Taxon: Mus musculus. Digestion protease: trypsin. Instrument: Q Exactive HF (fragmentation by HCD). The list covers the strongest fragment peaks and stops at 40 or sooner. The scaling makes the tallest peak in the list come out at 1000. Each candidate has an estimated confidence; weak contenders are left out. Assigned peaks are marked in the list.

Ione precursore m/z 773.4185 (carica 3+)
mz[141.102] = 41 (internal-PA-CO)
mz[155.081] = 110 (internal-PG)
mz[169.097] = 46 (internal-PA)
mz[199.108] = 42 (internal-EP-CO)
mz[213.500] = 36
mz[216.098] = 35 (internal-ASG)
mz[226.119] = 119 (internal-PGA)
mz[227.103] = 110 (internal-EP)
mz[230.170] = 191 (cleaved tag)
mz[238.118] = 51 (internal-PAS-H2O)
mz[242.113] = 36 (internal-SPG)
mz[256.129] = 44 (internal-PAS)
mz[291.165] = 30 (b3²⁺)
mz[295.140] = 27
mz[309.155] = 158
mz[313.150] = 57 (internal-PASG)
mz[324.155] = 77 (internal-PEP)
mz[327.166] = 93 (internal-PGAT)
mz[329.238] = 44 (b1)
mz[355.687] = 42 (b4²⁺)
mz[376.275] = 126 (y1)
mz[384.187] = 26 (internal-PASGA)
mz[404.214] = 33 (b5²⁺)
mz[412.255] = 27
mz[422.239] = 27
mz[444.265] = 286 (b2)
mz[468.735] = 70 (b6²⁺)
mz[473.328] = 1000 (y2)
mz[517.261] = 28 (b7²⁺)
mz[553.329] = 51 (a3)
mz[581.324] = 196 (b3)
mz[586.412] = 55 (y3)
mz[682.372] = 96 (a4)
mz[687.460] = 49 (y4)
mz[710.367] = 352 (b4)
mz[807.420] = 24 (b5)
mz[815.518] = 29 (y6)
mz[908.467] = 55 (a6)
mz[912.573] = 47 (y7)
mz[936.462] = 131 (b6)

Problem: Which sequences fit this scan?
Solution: [+229.1629]-VN[+0.9840]HEPEPASGASPGATIPK[+229.1629]
Estimated confidence: confident

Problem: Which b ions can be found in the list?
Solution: b1, b2, b3, b4, b5, b6 and b7.

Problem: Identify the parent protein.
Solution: Myc box-dependent-interacting protein 1 (Bin1, O08539), residues 313 to 331.

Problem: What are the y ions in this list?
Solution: y1, y2, y3, y4, y6 and y7.

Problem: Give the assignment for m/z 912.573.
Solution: You are looking at y7 at m/z 912.573, which corresponds to the last 7 residues (PGATIPK), charge 1+.